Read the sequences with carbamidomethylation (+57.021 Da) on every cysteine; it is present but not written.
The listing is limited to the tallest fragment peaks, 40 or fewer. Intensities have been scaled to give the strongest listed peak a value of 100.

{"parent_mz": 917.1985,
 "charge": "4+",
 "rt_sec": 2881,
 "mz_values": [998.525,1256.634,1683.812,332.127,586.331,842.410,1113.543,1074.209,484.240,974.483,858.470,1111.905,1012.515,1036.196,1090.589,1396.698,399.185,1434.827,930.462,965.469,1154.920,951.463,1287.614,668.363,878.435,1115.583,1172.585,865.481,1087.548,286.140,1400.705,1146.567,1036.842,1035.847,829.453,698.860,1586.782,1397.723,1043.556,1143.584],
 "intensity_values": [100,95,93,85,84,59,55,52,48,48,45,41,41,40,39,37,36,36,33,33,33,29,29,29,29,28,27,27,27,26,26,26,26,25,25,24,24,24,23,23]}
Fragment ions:
484.240,y4
668.363,y6
930.462,y8
1043.556,y9
1172.585,y10
1287.614,y11
1400.705,y12
1586.782,y14
1683.812,y15
842.410,y15++
1256.634,y23++
974.483,y27+++
1035.847,y29+++
1074.209,y30+++
1111.905,y31+++
1154.920,y32+++
332.127,b3
Best match: AMELDALANSHPIEVPVGHPGEIDEIFDAISYSK picked at isotope +1
Posterior probability: 0.45
Close rivals: AMELDALAN(deam)SHPIEVPVGHPGEIDEIFDAISYSK (prob. 0.35)
Neutral mass: 3664.765 Da (M+1 peak)

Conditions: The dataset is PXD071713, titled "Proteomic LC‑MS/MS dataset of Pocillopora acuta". This one is from Pocillopora acuta. Conditions of this sample: material: whole larvae (pool of 10); time: stage 4 settler. Proteolysis was carried out with trypsin. The peptide ions were fragmented by HCD; the mass spectrometer was Q Exactive HF.